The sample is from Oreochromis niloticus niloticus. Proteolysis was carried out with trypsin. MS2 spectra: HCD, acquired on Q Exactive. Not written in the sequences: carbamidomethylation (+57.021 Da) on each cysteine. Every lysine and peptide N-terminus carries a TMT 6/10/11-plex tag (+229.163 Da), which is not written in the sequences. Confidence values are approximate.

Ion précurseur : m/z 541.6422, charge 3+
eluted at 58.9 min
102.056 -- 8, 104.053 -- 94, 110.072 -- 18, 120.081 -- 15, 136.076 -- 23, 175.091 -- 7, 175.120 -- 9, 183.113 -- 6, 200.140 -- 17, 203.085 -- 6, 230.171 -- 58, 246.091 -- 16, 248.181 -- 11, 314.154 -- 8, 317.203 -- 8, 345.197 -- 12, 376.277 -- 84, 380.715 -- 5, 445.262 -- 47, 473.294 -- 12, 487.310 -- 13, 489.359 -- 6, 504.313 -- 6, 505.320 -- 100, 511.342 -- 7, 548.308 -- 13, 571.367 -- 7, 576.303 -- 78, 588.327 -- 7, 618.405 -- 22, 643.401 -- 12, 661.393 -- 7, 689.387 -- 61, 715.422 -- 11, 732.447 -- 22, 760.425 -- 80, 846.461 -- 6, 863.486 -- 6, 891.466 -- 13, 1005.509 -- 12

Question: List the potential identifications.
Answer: SQMLAMNIEK
Estimated probability: 99%

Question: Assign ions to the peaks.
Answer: 376.277 y_1; 505.320 y_2; 618.405 y_3; 732.447 y_4; 863.486 y_5; 317.203 b_1; 445.262 b_2; 576.303 b_3; 689.387 b_4; 760.425 b_5; 891.466 b_6; 1005.509 b_7; 487.310 y_2-H2O; 715.422 y_4-NH3; 846.461 y_5-NH3; 548.308 a_3; 661.393 a_4; 175.091 AM-CO internal; 203.085 AM internal; 246.091 MN internal; 102.056 immonium E; 104.053 immonium M; 230.171 intact tag

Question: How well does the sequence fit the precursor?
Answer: The calculated m/z equals 541.6385; accordingly, the error equals +6.8 ppm.

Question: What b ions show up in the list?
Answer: b1, b2, b3, b4, b5, b6 and b7.